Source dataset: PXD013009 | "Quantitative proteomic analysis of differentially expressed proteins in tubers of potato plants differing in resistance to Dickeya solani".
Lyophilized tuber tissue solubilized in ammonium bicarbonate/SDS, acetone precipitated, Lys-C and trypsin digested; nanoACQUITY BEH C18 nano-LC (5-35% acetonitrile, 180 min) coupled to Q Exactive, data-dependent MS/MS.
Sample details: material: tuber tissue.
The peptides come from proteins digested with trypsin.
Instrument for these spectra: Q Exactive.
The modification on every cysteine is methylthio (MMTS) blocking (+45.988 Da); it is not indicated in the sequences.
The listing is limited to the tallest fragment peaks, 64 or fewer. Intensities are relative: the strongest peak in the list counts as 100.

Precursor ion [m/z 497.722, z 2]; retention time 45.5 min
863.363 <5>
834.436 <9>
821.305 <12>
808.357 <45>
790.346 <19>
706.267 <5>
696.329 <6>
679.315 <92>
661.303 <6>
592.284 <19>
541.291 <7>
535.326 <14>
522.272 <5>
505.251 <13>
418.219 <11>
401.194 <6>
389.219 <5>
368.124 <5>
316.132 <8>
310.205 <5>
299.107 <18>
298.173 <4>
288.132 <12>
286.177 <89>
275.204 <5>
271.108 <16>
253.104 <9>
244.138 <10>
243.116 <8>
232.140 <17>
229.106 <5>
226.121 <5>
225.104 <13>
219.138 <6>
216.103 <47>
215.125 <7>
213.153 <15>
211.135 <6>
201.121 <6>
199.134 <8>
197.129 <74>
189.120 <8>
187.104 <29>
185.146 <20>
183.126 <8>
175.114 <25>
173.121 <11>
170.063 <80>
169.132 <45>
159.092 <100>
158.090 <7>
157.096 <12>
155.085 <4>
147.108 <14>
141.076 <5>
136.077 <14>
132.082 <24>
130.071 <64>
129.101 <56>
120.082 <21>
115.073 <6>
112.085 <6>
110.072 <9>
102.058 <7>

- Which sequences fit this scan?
  WESSSWGR (prob. 99%)

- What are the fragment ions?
  y2 at 232.140, y3 at 418.219, y4 at 505.251, y5 at 592.284, y6 at 679.315, y7 at 808.357, b2 at 316.132, y1-NH3 at 158.090, y3-NH3 at 401.194, y6-H2O at 661.303, y7-H2O at 790.346, a2 at 288.132, imm. R-NH3 at 112.085, imm. W at 159.092

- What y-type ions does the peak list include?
  y2, y3, y4, y5, y6 and y7.

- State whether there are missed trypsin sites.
  There are none.

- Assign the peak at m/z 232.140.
  Ion y2 is the peak at m/z 232.140: the last 2 residues (GR), charge 1+.